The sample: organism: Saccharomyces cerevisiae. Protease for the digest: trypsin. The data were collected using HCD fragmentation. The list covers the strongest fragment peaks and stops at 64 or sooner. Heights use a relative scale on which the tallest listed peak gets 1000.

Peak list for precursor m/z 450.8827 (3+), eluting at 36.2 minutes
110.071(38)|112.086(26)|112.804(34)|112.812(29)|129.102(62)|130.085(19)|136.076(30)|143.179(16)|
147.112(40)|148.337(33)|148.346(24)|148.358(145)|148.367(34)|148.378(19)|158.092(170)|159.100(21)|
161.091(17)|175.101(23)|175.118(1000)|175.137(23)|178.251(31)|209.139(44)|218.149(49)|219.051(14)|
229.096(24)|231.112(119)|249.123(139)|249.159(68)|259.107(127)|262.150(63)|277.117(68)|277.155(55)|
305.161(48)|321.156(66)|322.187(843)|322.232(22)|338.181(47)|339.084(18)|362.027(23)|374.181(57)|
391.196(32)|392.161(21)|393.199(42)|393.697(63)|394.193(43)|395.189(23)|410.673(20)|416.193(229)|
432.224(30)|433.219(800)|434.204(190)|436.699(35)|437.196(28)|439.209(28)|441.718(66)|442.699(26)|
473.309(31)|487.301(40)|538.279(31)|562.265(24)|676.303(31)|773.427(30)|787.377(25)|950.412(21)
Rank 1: HVAMVHNNADSR (prob. 95%)
PTMs: none | Monoisotopic mass: 1349.6259 Da | Precursor error: +0.3 ppm | Bond coverage: 6 of 11 | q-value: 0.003 | Order not shown by the fragments: H1-M4, N8-D10
What each peak is: 110.071 [imm. H], 112.086 [imm. R-17], 158.092 [y1-17], 175.118 [y1], 209.139 [a2], 262.150 [y2], 395.189 [b7^2], 439.209 [b4], 538.279 [b5], 562.265 [y5], 676.303 [y6]